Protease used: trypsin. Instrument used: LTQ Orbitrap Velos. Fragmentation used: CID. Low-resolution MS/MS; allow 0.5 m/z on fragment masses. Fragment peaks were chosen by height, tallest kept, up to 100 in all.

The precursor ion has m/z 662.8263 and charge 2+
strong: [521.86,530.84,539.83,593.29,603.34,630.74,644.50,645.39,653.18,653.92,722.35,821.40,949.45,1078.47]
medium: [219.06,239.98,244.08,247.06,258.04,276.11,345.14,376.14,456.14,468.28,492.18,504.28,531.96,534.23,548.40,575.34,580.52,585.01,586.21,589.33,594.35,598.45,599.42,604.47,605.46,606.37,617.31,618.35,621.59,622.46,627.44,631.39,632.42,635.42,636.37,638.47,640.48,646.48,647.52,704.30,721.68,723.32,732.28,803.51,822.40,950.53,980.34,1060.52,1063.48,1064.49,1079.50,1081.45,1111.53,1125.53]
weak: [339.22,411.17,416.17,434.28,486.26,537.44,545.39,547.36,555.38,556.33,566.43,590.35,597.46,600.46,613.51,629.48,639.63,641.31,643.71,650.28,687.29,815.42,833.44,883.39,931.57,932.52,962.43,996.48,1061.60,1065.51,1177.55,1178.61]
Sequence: FVEQVETM[Oxidation]TPK
Estimated probability: 0.99
Other contenders: none in contention
Molecular formula: C58H93N13O20S
Mass error: -0.0 ppm
Intensity explained: 56%
Cleavages seen: 9 of 10
Marked peaks:
- 219.06: a2
- 244.08: y2
- 247.06: b2
- 345.14: y3
- 376.14: b3
- 411.17: y7++
- 486.26: b4-H2O
- 492.18: y4
- 504.28: b4
- 530.84: y9-H2O++
- 539.83: y9++
- 575.34: a5 or y5-H2O
- 586.21: b5-NH3
- 593.29: y5
- 594.35: y5 iso1
- 603.34: b5
- 604.47: b5 iso1
- 653.92: precursor-H2O++
- 704.30: y6-H2O or a6
- 722.35: y6
- 723.32: y6 iso1
- 732.28: b6
- 815.42: b7-H2O
- 821.40: y7
- 822.40: y7 iso1
- 833.44: b7
- 949.45: y8
- 950.53: y8 iso1
- 962.43: b8-H2O
- 980.34: b8
- 1060.52: y9-H2O
- 1061.60: y9-H2O iso1
- 1063.48: b9-H2O
- 1064.49: b9-NH3
- 1065.51: b9-NH3 iso1
- 1078.47: y9
- 1079.50: y9 iso1
- 1081.45: b9
- 1177.55: y10